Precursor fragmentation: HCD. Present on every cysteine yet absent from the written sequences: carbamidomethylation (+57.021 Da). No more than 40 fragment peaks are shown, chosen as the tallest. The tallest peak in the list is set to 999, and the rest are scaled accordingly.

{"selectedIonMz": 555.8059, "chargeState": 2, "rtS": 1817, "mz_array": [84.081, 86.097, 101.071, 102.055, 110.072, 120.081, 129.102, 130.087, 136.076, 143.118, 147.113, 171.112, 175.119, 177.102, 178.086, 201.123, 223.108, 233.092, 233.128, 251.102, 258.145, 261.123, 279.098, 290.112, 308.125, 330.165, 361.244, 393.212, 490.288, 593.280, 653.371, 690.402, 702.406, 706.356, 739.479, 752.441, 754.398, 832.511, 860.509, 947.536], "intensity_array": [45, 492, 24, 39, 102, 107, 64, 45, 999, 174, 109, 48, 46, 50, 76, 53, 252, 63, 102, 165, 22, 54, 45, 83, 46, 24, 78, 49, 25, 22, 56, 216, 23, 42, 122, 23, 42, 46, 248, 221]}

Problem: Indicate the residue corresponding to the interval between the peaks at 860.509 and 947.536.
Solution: A residue mass of 87.032, that of serine (S), matches the observed gap of 87.027.

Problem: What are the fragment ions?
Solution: {"immonium Y": 136.076, "immonium L/I": 86.097, "a2": 223.108, "y8": 860.509, "y9": 947.536, "y6": 690.402, "int GI-CO": 143.118, "b2": 251.102, "y1": 147.113, "b3-H2O": 290.112, "y3": 361.244, "y1-H2O": 129.102, "b2-H2O": 233.092, "int IS": 201.123, "int GI": 171.112, "b3": 308.125, "y1-NH3": 130.087, "immonium K-NH3": 84.081, "immonium E": 102.055, "y4": 490.288, "int SLE": 330.165, "int SGI": 258.145}

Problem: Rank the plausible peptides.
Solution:
1. YSGISLETLK (prob. 0.99)

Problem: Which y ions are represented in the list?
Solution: y1, y3, y4, y6, y8 and y9.

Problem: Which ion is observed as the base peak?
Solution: Peak m/z 136.076 -> immonium Y: the immonium ion of tyrosine.

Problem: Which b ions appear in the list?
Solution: b2 and b3.